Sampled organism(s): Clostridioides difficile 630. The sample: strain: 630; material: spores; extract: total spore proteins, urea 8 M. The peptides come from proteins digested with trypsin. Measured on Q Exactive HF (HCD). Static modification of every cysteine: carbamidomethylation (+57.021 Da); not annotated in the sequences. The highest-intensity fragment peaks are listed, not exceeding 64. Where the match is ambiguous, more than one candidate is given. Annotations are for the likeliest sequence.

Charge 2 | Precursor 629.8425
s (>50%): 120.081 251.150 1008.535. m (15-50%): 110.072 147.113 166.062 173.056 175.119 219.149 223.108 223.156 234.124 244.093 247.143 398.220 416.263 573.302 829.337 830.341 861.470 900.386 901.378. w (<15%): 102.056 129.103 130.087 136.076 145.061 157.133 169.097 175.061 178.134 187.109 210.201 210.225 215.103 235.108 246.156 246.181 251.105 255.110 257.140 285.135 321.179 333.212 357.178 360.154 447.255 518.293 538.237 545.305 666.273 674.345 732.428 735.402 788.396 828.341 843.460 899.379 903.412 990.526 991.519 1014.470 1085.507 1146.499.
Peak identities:
* 147.113 = y1 +K
* 246.181 = y2 +V
* 333.212 = y3 +S
* 447.255 = y4 +N
* 518.293 = y5 +A
* 732.428 = y7 +TI
* 861.470 = y8 +E
* 1008.535 = y9 +F
* 573.302 = y10++ +H
* 251.150 = b2 +LH
* 398.220 = b3 +F
* 129.103 = y1-H2O
* 130.087 = y1-NH3
* 843.460 = y8-H2O
* 990.526 = y9-H2O
* 223.156 = a2
* 169.097 = internal SV-H2O
* 187.109 = internal SV
* 257.140 = internal HF-CO
* 285.135 = internal HF
* 102.056 = immonium E
* 110.072 = immonium H
* 120.081 = immonium F
Best match: LHFETIANSVK
Confidence: firm
Calculated mass: 1257.6717 Da | Share of listed intensity explained: 47% | Taxon: Clostridioides difficile | Neutral mass: 1257.670 Da | Residues the ladder does not order: T5-I6